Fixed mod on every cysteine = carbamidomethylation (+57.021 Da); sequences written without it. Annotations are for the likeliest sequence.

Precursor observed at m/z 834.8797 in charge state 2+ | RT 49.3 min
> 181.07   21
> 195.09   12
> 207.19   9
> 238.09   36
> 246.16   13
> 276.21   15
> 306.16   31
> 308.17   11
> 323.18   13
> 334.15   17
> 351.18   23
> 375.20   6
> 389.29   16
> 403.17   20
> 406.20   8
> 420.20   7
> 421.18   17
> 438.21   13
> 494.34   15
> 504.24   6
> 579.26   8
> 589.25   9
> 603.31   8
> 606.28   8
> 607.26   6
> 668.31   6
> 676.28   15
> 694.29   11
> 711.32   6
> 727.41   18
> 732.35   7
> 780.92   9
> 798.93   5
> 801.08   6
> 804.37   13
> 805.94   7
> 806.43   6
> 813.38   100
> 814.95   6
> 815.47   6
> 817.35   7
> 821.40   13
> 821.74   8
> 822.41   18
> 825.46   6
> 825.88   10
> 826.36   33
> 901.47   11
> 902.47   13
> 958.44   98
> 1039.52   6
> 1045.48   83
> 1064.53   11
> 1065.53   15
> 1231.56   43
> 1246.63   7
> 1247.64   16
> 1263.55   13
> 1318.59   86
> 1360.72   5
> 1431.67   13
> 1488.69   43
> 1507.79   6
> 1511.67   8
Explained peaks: y2 246.16; y3 375.20; y4 504.24; y5 603.31; y6 732.35; y8 958.44; y9 1045.48; y10 1231.56; y11 1318.59; y12 1431.67; y13 1488.69; b1 181.07; b2 238.09; b3 351.18; b4 438.21; b6 711.32; b4-H2O 420.20; b5-H2O 606.28; a3 323.18; prec-H2O²⁺ 825.88; prec-NH3²⁺ 826.36
Likeliest peptide: [Carbamyl]-HGISWSPEEVEEAR
Assignment confidence: 0.99
Elemental formula: C71H105N21O26
Monoisotopic mass: 1667.7540 Da
Error: -5.5 ppm
Backbone bonds with an ion: 11 of 13
Source protein: Zinc fingers and homeoboxes protein 2 (ZHX2, Q9Y6X8)
Organism: Homo sapiens

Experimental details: The material is from Homo sapiens. The sample: strain: BT-474; material: cultured breast cancer cells; extract: full proteome, hydrophilic strong anion exchange fractionation; fraction: 23. Protein digestion was performed with trypsin. The fragments were produced by HCD.